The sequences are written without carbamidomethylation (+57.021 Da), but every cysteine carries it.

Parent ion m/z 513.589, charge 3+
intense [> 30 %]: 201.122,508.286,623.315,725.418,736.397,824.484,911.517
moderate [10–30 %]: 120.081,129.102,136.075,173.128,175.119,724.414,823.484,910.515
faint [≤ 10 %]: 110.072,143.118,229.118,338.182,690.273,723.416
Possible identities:
  MSGLEDGIIDGLYR (prob. 0.90)
Modified residues: none | Elemental formula: C66H107N17O23S | Theoretical neutral mass: 1537.7446 Da | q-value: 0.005 | Source protein: Dyp-type peroxidase family protein (PP_3248, Q88HV5) | Order taken from the database: M1-G7, G11-L12
Fragment assignments: 136.075 = immonium Y, 175.119 = y1+, 201.122 = int(ID-CO), 229.118 = int(ID), 338.182 = y2+, 508.286 = y4+, 623.315 = y5+, 690.273 = b7+, 736.397 = y6+

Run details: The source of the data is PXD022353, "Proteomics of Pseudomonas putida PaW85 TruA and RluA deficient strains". Sample organism: Pseudomonas putida KT2440. Recorded for this sample: strain: PaW85 (KT2440 isogenic); material: whole cells; genotype: wild type; medium: M9 glucose + casamino acids; time: mid-log phase. The protein sample was treated with trypsin for digestion. Recorded on LTQ Orbitrap XL.